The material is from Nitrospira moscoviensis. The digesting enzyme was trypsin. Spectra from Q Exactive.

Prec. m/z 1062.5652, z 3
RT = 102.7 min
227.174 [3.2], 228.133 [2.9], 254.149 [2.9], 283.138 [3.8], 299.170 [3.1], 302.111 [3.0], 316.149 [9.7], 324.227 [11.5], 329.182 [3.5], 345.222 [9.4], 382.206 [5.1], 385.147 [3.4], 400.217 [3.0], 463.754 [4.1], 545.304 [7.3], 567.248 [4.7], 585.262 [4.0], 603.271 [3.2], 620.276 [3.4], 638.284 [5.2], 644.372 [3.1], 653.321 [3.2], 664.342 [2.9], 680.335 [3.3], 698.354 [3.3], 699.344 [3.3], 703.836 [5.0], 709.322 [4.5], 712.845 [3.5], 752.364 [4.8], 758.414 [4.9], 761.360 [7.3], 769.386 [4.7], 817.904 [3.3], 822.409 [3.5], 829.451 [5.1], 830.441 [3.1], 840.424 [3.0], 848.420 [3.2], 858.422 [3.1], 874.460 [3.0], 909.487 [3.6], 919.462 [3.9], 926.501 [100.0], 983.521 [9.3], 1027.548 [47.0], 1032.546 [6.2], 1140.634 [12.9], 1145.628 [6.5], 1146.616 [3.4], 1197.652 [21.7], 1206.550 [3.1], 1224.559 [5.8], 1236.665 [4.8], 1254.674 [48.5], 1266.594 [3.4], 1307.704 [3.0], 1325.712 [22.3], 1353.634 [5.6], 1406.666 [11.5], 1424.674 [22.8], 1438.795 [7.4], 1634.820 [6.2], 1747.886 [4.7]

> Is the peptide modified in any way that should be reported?
None to report.

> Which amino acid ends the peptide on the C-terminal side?
Arginine, symbol R.

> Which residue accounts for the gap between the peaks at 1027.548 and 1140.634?
For a gap of 113.086, the match is leucine or isoleucine (L/I), with residue mass 113.084.

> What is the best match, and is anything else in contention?
TVDWTLAAEAAHSAPILLAGGLTPANVAEAVR
ID confidence: 99%

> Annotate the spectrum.
926.501 y9, 1254.674 y13, 1027.548 y10, 1424.674 b14, 1325.712 y14, 1197.652 y12, 1140.634 y11, 1406.666 b14-H2O, 324.227 internal PIL, 316.149 b3, 345.222 y3, 1438.795 y15, 761.360 b15 2+, 545.304 y5, 1634.820 b16, 1353.634 b13, 382.206 internal PANV, 829.451 y8, 703.836 b14-H2O 2+, 758.414 y7, 1236.665 y13-H2O, 752.364 b15-H2O 2+, 1747.886 b17, 769.386 b7-H2O, 463.754 y9 2+, 585.262 b5-H2O, 283.138 internal PAN, 909.487 y9-NH3, 712.845 b14 2+, 329.182 internal GGLT, 1266.594 b12, 698.354 b6-H2O, 817.904 b16 2+, 603.271 b5, 227.174 internal IL, 858.422 b8, 830.441 a8, 299.170 internal LAGG, 644.372 y6, 840.424 b8-H2O, 1307.704 y14-H2O, 874.460 b17 2+, 302.111 internal DW, 228.133 internal GGL